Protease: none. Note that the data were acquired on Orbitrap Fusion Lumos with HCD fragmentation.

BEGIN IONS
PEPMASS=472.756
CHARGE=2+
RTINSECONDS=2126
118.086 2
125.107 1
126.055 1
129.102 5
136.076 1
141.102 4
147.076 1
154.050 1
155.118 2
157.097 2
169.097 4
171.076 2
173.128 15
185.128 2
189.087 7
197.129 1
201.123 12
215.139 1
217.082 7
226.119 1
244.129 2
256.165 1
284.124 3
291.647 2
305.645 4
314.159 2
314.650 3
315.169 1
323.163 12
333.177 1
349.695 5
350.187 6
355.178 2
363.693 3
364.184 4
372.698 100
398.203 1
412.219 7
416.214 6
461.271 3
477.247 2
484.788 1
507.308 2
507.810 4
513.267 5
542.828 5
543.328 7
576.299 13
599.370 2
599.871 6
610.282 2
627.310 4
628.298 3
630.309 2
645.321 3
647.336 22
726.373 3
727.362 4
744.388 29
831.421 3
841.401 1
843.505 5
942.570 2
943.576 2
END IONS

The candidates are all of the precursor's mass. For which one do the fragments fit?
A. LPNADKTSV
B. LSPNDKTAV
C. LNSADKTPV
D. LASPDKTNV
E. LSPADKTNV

Best fit: E

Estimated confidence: almost certain, 99%
Fragment assignments: [(118.09, "y1 +V"), (333.18, "y3 +TN"), (461.27, "y4 +K"), (576.30, "y5 +D"), (647.34, "y6 +A"), (744.39, "y7 +P"), (372.70, "y7²⁺"), (831.42, "y8 +S"), (416.21, "y8²⁺"), (201.12, "b2 +LS"), (315.17, "y3-H2O"), (630.31, "y6-NH3"), (726.37, "y7-H2O"), (727.36, "y7-NH3"), (363.69, "y7-H2O²⁺"), (364.18, "y7-NH3²⁺"), (173.13, "a2"), (141.10, "PA-CO internal"), (169.10, "PA internal"), (244.13, "DK internal"), (284.12, "PAD internal"), (412.22, "PADK internal"), (513.27, "PADKT internal"), (627.31, "PADKTN internal")]